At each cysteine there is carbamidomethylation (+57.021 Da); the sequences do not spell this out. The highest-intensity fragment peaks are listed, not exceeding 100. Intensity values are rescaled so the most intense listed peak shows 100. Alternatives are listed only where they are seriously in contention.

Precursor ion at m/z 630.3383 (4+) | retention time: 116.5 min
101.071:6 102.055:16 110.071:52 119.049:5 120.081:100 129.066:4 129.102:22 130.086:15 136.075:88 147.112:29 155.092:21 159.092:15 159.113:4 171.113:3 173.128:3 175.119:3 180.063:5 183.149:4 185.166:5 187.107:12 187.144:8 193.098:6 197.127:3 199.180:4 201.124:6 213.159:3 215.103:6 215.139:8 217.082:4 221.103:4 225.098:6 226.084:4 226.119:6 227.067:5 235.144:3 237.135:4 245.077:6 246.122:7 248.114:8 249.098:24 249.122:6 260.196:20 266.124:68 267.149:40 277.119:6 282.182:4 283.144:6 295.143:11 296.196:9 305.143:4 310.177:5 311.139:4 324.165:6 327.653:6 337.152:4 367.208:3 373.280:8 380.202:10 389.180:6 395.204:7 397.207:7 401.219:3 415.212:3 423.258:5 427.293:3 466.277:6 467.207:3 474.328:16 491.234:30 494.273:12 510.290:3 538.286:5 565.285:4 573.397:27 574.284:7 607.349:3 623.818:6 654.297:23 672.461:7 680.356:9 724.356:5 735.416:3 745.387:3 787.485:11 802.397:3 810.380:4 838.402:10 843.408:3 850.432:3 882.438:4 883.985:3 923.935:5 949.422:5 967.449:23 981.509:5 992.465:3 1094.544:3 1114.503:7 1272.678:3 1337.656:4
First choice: HQPQYVGLSHVLQDEDVVTILK
Confidence: confident
Mods: none
Molecular formula: C113H180N30O35
Calculated mass: 2517.3227 Da
Mass error: +0.5 ppm
Explained intensity: 59%
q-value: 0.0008
From protein: GTP-binding protein (DASC09_004740, A0AAV5QFN4)
Order taken from the database: H1-Q2, P3-Q4, V6-G7, L8-H10, Q13-E15
Peak labels: 147.11 = y_1 +K, 260.20 = y_2 +L, 373.28 = y_3 +I, 187.14 = y_3^2+, 474.33 = y_4 +T, 573.40 = y_5 +V, 672.46 = y_6 +V, 787.49 = y_7 +D, 266.12 = b_2 +HQ, 491.23 = b_4 +PQ, 246.12 = b_4^2+, 654.30 = b_5 +Y, 327.65 = b_5^2+, 810.38 = b_7 +VG, 574.28 = b_10^2+ +LSH, 623.82 = b_11^2+ +V, 680.36 = b_12^2+ +L, 923.94 = b_16^2+, 129.10 = y_1-H2O, 130.09 = y_1-NH3, 248.11 = b_2-H2O, 249.10 = b_2-NH3, 565.29 = b_10-H2O^2+, 171.11 = int GL, 173.13 = int LS-CO, 185.17 = int VL-CO, 187.11 = int DV-CO, 197.13 = int TI-H2O, 201.12 = int LS, 213.16 = int VL, 215.10 = int DV, 215.14 = int TI, 217.08 = int DE-CO, 225.10 = int SH, 226.12 = int QP, 227.07 = int DE-H2O, 237.14 = int HV, 245.08 = int DE, 324.17 = int SHV, 389.18 = int PQY, 395.20 = int GLSH, 427.29 = int VTIL, 101.07 = immonium Q, 102.06 = immonium E, 110.07 = immonium H, 136.08 = immonium Y

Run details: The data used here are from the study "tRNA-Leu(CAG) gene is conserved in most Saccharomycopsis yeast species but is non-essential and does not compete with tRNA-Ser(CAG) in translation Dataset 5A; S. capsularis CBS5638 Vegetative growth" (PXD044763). Species of origin: Saccharomycopsis capsularis. The sample: strain: CBS5638; material: cells; time: 3 days (vegetative growth); medium: YPD agar. Digestion enzyme: trypsin. Fragmentation: HCD; instrument: Q Exactive.